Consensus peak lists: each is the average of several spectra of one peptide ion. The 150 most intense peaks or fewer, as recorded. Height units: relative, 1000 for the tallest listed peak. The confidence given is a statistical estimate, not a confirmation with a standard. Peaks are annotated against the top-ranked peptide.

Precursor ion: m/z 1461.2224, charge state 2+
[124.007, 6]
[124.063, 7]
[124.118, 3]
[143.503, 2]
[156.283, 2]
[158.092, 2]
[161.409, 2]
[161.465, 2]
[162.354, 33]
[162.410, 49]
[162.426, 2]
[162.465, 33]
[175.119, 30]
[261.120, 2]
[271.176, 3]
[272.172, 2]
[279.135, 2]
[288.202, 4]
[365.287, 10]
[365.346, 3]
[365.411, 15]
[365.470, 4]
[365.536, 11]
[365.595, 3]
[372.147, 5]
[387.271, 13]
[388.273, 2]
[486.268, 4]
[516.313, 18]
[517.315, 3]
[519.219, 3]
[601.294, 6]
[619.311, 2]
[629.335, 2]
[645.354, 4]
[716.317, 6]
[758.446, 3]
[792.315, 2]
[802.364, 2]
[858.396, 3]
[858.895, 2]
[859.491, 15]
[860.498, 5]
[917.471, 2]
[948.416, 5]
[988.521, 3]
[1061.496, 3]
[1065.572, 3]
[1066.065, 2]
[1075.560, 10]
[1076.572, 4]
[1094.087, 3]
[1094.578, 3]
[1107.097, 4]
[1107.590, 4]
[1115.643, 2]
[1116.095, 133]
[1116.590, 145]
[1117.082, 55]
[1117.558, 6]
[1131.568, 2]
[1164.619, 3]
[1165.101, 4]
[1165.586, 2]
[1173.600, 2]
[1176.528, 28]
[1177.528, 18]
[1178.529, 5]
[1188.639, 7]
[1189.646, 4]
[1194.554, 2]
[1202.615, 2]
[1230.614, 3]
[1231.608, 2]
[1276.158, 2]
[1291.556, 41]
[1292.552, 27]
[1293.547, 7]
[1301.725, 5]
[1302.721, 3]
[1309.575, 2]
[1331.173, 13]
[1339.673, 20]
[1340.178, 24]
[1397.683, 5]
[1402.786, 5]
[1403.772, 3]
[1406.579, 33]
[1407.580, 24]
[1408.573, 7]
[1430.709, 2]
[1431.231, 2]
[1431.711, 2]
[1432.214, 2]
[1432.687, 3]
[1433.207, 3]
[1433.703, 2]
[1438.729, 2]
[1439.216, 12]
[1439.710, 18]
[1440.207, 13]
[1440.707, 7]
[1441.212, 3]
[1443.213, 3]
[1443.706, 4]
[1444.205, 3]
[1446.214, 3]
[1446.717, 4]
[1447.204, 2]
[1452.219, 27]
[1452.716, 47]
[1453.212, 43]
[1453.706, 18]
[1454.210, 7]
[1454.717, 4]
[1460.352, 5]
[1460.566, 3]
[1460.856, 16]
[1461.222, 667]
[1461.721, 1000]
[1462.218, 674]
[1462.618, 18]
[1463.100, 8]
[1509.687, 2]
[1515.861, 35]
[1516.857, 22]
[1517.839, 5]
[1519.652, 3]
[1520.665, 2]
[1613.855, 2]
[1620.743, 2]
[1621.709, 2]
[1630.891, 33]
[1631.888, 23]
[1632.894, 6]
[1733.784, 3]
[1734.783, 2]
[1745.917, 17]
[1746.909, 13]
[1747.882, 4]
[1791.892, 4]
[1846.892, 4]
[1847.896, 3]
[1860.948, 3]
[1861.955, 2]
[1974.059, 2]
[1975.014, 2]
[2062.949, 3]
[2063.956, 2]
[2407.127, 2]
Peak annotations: 175.119 y1+ +R, 288.202 y2+ +L, 387.271 y3+ +V, 516.313 y4+ +E, 645.354 y5+ +E, 758.446 y6+ +L, 859.491 y7+ +T, 988.521 y8+ +E, 1075.560 y9+ +S, 1188.639 y10+ +L, 1301.725 y11+ +L, 1402.786 y12+ +T, 1515.861 y13+ +L, 1630.891 y14+ +D, 1745.917 y15+ +D, 1860.948 y16+ +D, 1974.059 y17+ +I, 1065.572 y18++ +R, 1116.095 y19++ +T, 1173.600 y20++ +D, 1339.673 y23++ +QFG, 372.147 b3+ +[Acetyl]-SNQ, 519.219 b4+ +F, 792.315 b7+ +GDT, 948.416 b8+ +R, 1061.496 b9+ +I, 1176.528 b10+ +D, 1291.556 b11+ +D, 1406.579 b12+ +D, 1519.652 b13+ +L, 1620.743 b14+ +T, 1733.784 b15+ +L, 1846.892 b16+ +L, 2062.949 b18+ +SE, 158.092 y1-NH3+, 271.176 y2-NH3+, 1613.855 y14-NH3+, 1107.097 y19-H2O++, 1164.619 y20-H2O++, 1165.101 y20-NH3++, 1331.173 y23-NH3++, 858.396 b15-H2O++, 1194.554 b21-H2O++, 1452.219 prec-H2O++, 1461.222 prec++, 486.268 internal DTRI, 388.273 y3+ isotope, 517.315 y4+ isotope, 858.895 b15-H2O++ isotope, 860.498 y7+ isotope, 1066.065 y18++ isotope, 1076.572 y9+ isotope, 1107.590 y19-H2O++ isotope, 1116.590 y19++ isotope, 1117.082 y19++ 2nd isotope, 1165.586 y20-NH3++ isotope, 1177.528 b10+ isotope, 1178.529 b10+ 2nd isotope, 1189.646 y10+ isotope, 1292.552 b11+ isotope, 1293.547 b11+ 2nd isotope, 1302.721 y11+ isotope, 1340.178 y23++ isotope, 1403.772 y12+ isotope, 1407.580 b12+ isotope, 1408.573 b12+ 2nd isotope, 1452.716 prec-H2O++ isotope, 1453.212 prec-H2O++ 2nd isotope, 1453.706 prec-H2O++ 3rd isotope, 1461.721 prec++ isotope, 1462.218 prec++ 2nd isotope, 1516.857 y13+ isotope, 1517.839 y13+ 2nd isotope, 1520.665 b13+ isotope, 1631.888 y14+ isotope, 1632.894 y14+ 2nd isotope, 1734.783 b15+ isotope, 1746.909 y15+ isotope, 1847.896 b16+ isotope, 1861.955 y16+ isotope, 2063.956 b18+ isotope
Candidate peptides:
* [Acetyl]-SNQFGDTRIDDDLTLLSETLEEVLR (0.99)
PTMs: acetylation on the N-terminus
Formula: C124H201N33O48
Theoretical neutral mass: 2920.4302 Da
Matched intensity: 89%
Cleavages seen: 23 of 24
Protein match: Protein ElaB (elaB, P0AEH5)
Residues: 2-26
Protein's organism: Escherichia coli
Order not fixed by the main ion series: S1-N2

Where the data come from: Source organism: Escherichia coli. These are HCD spectra.